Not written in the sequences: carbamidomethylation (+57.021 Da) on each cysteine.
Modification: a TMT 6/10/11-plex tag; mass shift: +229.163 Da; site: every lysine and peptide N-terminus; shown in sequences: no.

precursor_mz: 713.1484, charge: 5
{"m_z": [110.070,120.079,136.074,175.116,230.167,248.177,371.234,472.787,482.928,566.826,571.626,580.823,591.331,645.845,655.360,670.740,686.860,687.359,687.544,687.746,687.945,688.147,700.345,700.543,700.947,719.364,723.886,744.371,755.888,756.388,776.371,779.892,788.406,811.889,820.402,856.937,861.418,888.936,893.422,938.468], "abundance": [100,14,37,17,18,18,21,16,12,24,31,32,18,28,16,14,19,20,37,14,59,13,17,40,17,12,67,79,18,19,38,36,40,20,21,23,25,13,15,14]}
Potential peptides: {"DKLESEM[Oxidation]EDAYHEHQANLLRQDLM[Oxidation]R": 0.90}
Mods: oxidation on M7 and oxidation on M24
Molecular formula: C144[13C]8H243N41[15N]2O51S2
Theoretical neutral mass: 3560.7394 Da
Intensity explained: 56%
Cleavages seen: 9 of 24
Protein match: Splicing factor, proline- and glutamine-rich (Sfpq, Q8VIJ6)
Protein positions: 509-533
Measured neutral mass: 3560.706 Da
Residues whose order the peaks leave open: D1-E4, S5-E6, M7-D9, Q15-M24
Identified fragments:
mz,ion
175.116,y1
687.359,y11^2+
755.888,y12^2+
820.402,y13^2+
888.936,y14^2+
472.787,b4^2+
580.823,b6^2+
776.371,b9^2+
811.889,b10^2+
893.422,b11^2+
371.234,y3-CH4SO
655.360,y11-CH4SO^2+
723.886,y12-CH4SO^2+
788.406,y13-CH4SO^2+
856.937,y14-CH4SO^2+
700.345,precursor-CH4SO^5+
110.070,H immonium
136.074,Y immonium
230.167,cleaved tag
700.543,precursor-CH4SO^5+ isotope
756.388,y12^2+ isotope

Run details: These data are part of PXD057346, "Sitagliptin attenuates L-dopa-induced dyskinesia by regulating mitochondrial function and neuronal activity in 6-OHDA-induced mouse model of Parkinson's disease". Sample origin: Mus musculus. Conditions of this sample: run type: fraction series; material: striatum; mixed conditions: vehicle + L-dopa and sitagliptin + L-dopa; fraction: fraction 11. Digested with trypsin. Peptides were fragmented with HCD and the spectra were recorded on Orbitrap Exploris 240.